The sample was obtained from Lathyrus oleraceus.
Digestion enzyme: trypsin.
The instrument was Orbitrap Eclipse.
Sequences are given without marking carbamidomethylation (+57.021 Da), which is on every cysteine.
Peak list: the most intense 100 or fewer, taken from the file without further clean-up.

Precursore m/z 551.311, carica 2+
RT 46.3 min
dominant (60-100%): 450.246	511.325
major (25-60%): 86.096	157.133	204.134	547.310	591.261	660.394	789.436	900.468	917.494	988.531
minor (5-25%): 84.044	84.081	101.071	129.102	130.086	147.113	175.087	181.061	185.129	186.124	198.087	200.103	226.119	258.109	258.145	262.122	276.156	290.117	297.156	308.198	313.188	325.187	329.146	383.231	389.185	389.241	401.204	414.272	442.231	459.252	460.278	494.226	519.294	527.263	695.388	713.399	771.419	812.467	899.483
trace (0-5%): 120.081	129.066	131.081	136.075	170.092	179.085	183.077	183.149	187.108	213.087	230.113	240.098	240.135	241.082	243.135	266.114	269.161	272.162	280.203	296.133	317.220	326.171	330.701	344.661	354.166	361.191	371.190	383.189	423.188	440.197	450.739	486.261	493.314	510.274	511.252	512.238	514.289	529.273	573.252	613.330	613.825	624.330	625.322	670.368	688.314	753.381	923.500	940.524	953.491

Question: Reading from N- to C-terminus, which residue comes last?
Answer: K = lysine.

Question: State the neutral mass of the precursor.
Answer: By the relation M = (m/z − 1.00728) × 2, M is 1100.607 Da.

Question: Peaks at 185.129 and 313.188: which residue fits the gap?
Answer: The interval measures 128.059 and matches glutamine (Q), residue mass 128.059.

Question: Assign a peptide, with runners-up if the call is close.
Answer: LAQEISALEK, probability 0.99

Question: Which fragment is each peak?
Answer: 147.113 is y_1; 276.156 is y_2; 389.241 is y_3; 460.278 is y_4; 547.310 is y_5; 660.394 is y_6; 330.701 is y_6++; 789.436 is y_7; 917.494 is y_8; 459.252 is y_8++; 988.531 is y_9; 185.129 is b_2; 313.188 is b_3; 442.231 is b_4; 129.102 is y_1-H2O; 130.086 is y_1-NH3; 258.145 is y_2-H2O; 771.419 is y_7-H2O; 899.483 is y_8-H2O; 900.468 is y_8-NH3; 450.246 is y_8-H2O++; 450.739 is y_8-NH3++; 486.261 is y_9-NH3++; 625.322 is b_6-NH3; 157.133 is a_2; 200.103 is internal-AQ; 230.113 is internal-QE-CO; 240.098 is internal-QE-H2O; 243.135 is internal-EI; 258.109 is internal-QE; 272.162 is internal-ISA; 329.146 is internal-AQE; 371.190 is internal-QEI; 401.204 is internal-EISA; 84.044 is imm. E-H2O; 84.081 is imm. K-NH3; 86.096 is imm. L/I; 101.071 is imm. Q